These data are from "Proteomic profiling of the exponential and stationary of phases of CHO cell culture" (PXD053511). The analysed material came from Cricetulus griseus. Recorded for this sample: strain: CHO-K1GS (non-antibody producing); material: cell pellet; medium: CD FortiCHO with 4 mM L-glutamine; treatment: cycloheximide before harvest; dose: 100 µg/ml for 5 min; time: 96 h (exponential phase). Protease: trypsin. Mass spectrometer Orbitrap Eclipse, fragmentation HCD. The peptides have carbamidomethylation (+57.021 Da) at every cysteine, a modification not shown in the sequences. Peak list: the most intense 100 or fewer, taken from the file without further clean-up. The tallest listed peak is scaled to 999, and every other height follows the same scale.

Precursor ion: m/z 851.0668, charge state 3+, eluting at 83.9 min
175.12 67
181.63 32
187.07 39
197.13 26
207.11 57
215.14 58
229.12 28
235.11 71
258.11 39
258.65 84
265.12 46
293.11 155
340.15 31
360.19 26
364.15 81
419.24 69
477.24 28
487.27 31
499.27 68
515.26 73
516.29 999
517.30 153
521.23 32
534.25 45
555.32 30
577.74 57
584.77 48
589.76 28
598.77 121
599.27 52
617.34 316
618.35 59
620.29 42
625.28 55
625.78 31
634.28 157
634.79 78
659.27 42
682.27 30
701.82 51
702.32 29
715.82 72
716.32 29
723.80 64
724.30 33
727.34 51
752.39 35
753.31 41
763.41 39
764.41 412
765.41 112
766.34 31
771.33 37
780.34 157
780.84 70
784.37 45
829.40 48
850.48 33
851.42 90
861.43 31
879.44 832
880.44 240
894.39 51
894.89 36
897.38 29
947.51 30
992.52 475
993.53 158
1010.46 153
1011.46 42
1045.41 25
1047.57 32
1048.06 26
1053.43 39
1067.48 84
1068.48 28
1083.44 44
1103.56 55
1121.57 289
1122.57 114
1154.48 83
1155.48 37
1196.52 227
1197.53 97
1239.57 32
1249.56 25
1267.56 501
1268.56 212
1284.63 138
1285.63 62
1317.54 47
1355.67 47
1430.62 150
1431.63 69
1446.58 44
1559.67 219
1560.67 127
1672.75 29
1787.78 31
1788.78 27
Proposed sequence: ITYHPDGPEGEAYEIDFTPPFR (confidence 99%)
Chemical formula: C118H163N27O37; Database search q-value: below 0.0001; Protein match: Lysine--tRNA ligase (KARS1, P37879); Protein's organism: Cricetulus griseus; Order taken from the database: I1-T2, Y3-H4, P5-D6, P8-E9, P20-F21
Assignments: {"175.12": "y1 +R", "419.24": "y3 +PF", "516.29": "y4 +P", "258.65": "y4(2+)", "617.34": "y5 +T", "764.41": "y6 +F", "879.44": "y7 +D", "992.52": "y8 +I", "1121.57": "y9 +E", "1284.63": "y10 +Y", "1355.67": "y11 +A", "215.14": "b2 +IT", "515.26": "b4 +YH", "727.34": "b6 +PD", "784.37": "b7 +G", "1010.46": "b9 +PE", "1067.48": "b10 +G", "534.25": "b10(2+)", "1196.52": "b11 +E", "598.77": "b11(2+)", "1267.56": "b12 +A", "634.28": "b12(2+)", "1430.62": "b13 +Y", "715.82": "b13(2+)", "1559.67": "b14 +E", "780.34": "b14(2+)", "1672.75": "b15 +I", "1787.78": "b16 +D", "894.39": "b16(2+)", "499.27": "y4-17", "861.43": "y7-18", "1103.56": "y9-18", "197.13": "b2-18", "360.19": "b3-18", "589.76": "b11-18(2+)", "1249.56": "b12-18", "625.28": "b12-18(2+)", "771.33": "b14-18(2+)", "487.27": "a4", "1239.57": "a12", "187.07": "int EG", "207.11": "int AY-28", "229.12": "int ID", "235.11": "int AY", "258.11": "int GEA", "265.12": "int TY", "293.11": "int YE", "364.15": "int EAY", "477.24": "int AYEI", "521.23": "int YEID", "517.30": "y4 isotope", "599.27": "b11(2+) isotope", "618.35": "y5 isotope", "625.78": "b12-18(2+) isotope", "634.79": "b12(2+) isotope", "716.32": "b13(2+) isotope", "765.41": "y6 isotope", "780.84": "b14(2+) isotope", "880.44": "y7 isotope", "894.89": "b16(2+) isotope", "993.53": "y8 isotope", "1011.46": "b9 isotope", "1068.48": "b10 isotope", "1122.57": "y9 isotope", "1197.53": "b11 isotope", "1268.56": "b12 isotope", "1285.63": "y10 isotope", "1431.63": "b13 isotope", "1560.67": "b14 isotope", "1788.78": "b16 isotope"}